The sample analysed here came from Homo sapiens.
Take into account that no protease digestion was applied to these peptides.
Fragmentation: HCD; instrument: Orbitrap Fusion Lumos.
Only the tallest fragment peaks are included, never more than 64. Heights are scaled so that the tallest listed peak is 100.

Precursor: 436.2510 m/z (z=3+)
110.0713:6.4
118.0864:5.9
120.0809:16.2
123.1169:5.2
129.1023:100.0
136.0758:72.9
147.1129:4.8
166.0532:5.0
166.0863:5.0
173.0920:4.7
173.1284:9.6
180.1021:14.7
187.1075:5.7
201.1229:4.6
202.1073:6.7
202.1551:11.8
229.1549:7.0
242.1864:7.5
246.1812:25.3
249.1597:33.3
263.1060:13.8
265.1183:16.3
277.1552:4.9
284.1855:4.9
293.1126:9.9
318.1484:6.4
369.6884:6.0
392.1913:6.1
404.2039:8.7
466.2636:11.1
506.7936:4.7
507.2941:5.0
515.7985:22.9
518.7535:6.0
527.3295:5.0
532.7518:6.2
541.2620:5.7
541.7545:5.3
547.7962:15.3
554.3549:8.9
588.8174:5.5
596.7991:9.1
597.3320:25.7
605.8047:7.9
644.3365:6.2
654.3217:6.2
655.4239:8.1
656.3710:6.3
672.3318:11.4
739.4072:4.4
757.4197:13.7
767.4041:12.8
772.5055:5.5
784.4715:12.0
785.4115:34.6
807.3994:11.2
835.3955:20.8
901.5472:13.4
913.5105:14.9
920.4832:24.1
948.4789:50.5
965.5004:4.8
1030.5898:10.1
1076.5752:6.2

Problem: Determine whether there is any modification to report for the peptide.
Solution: No reportable modification.

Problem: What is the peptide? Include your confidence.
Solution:
* IYEETRGVLKV: almost certain

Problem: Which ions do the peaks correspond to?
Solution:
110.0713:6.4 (?)
118.0864:5.9 (y1)
120.0809:16.2 (?)
123.1169:5.2 (?)
129.1023:100.0 (?)
136.0758:72.9 (immonium Y)
147.1129:4.8 (?)
166.0532:5.0 (?)
166.0863:5.0 (?)
173.0920:4.7 (?)
173.1284:9.6 (?)
180.1021:14.7 (?)
187.1075:5.7 (?)
201.1229:4.6 (?)
202.1073:6.7 (?)
202.1551:11.8 (?)
229.1549:7.0 (y2-NH3)
242.1864:7.5 (?)
246.1812:25.3 (y2)
249.1597:33.3 (a2)
263.1060:13.8 (?)
265.1183:16.3 (?)
277.1552:4.9 (b2)
284.1855:4.9 (?)
293.1126:9.9 (?)
318.1484:6.4 (?)
369.6884:6.0 (?)
392.1913:6.1 (?)
404.2039:8.7 (?)
466.2636:11.1 (?)
506.7936:4.7 (y9-H2O^2)
507.2941:5.0 (y9-H2O^2 iso1)
515.7985:22.9 (y9^2)
518.7535:6.0 (?)
527.3295:5.0 (?)
532.7518:6.2 (?)
541.2620:5.7 (?)
541.7545:5.3 (?)
547.7962:15.3 (?)
554.3549:8.9 (?)
588.8174:5.5 (y10-NH3^2)
596.7991:9.1 (?)
597.3320:25.7 (y10^2)
605.8047:7.9 (?)
644.3365:6.2 (?)
654.3217:6.2 (?)
655.4239:8.1 (?)
656.3710:6.3 (?)
672.3318:11.4 (?)
739.4072:4.4 (?)
757.4197:13.7 (?)
767.4041:12.8 (?)
772.5055:5.5 (y7)
784.4715:12.0 (?)
785.4115:34.6 (?)
807.3994:11.2 (?)
835.3955:20.8 (?)
901.5472:13.4 (y8)
913.5105:14.9 (?)
920.4832:24.1 (a8)
948.4789:50.5 (b8)
965.5004:4.8 (?)
1030.5898:10.1 (y9)
1076.5752:6.2 (?)

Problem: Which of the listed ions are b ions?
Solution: b2 and b8.

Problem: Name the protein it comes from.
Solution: Histone H4 (H4C1, P62805), residues 51 to 61.

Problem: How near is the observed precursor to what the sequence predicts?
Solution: m/z (calc) = 436.2504; error = +1.5 ppm.